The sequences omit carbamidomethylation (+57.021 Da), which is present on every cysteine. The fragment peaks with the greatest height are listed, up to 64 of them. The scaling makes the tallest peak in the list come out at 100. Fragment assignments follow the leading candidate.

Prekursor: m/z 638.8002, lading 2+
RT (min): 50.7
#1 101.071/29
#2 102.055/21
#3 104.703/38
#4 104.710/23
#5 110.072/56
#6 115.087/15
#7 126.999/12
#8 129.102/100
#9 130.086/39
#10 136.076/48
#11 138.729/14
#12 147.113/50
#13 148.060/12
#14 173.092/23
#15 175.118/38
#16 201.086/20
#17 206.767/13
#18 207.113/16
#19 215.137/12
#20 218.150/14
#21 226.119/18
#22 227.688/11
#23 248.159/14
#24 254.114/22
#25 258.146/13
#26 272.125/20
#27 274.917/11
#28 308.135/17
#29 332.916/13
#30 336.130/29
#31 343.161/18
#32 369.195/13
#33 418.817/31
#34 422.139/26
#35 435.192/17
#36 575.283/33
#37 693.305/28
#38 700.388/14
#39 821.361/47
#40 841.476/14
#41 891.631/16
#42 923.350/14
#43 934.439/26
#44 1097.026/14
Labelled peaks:
| m/z | ion |
|---|---|
| 175.118 | y1 |
| 693.305 | y5 |
| 821.361 | y6 |
| 934.439 | y7 |
| 201.086 | b2 |
| 272.125 | b3 |
| 343.161 | b4 |
| 254.114 | b3-H2O |
| 102.055 | a1 |
| 173.092 | a2 |
| 101.071 | imm Q |
ID: EAAALQECTQR
P(correct): 0.99
PTMs: only the fixed ones
Theoretical neutral mass: 1275.5877 Da
Mass error: -1.5 ppm
Intensity explained: 27%
Bonds covered: 6 of 10
Protein match: Shikimate kinase (aroK, Q7WR85)
Position in protein: 99-109
Neutral mass: 1275.586 Da
Order taken from the database: E1-A2, E7-Q10

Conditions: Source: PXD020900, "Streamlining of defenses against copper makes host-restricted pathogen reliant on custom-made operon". Organism of origin: Bordetella bronchiseptica. Sample conditions: material: cells; medium: Stainer-Scholte medium. Proteins were proteolysed with trypsin. The instrument used was Q Exactive.